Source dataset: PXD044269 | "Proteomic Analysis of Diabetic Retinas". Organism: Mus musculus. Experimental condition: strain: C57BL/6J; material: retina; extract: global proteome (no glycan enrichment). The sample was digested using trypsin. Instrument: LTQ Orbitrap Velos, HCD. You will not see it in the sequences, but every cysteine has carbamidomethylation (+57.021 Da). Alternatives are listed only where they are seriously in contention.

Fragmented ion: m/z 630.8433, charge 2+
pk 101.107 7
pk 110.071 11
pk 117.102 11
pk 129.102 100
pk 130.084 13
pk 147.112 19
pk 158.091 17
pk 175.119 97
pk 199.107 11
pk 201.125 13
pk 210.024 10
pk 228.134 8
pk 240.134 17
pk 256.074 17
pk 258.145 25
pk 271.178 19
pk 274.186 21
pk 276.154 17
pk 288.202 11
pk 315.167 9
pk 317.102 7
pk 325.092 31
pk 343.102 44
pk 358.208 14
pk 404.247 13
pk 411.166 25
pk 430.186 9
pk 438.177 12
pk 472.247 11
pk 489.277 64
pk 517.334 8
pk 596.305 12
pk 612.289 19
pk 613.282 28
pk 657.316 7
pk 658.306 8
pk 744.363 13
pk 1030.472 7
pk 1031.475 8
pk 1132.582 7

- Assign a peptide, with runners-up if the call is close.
  KADLNSDIKEK
Match confidence: 99%
Not ruled out: n/a

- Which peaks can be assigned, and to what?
  a1 (101.107) | y1-18 (129.102) | y1-17 (130.084) | y1 (147.112) | y2-18 (258.145) | y2 (276.154) | b3 (315.167) | y3 (404.247) | y4 (517.334) | b6-17 (612.289) | y10 (1132.582)